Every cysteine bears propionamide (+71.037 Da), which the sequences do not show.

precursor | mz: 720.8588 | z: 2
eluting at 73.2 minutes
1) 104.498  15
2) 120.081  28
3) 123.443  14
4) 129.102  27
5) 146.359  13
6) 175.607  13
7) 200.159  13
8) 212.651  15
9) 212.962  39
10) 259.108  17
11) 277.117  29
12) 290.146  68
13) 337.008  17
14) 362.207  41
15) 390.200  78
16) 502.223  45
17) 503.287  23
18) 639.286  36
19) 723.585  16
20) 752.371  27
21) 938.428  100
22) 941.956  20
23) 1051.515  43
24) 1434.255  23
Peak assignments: 120.081 imm. F, 259.108 b2-H2O, 277.117 b2, 290.146 y2, 362.207 a3, 390.200 b3, 502.223 y4, 503.287 b4, 639.286 y5, 752.371 y6, 938.428 y8, 1051.515 y9
Proposed peptide: (fo)-TFIIGELHPDDR (good, 90%)
PTMs: formylation on the N-terminus
Intensity explained: 71%
Organism: Bos taurus
Neutral mass: 1439.703 Da

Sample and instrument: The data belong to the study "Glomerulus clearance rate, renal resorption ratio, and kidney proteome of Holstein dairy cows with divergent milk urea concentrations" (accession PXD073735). The origin of the sample is Bos taurus. Experimental condition: strain: German Holstein; material: kidney cortex and medulla; medium: total mixed ration, 15% crude protein. The peptides result from digestion with trypsin. Instrument | Q Exactive HF.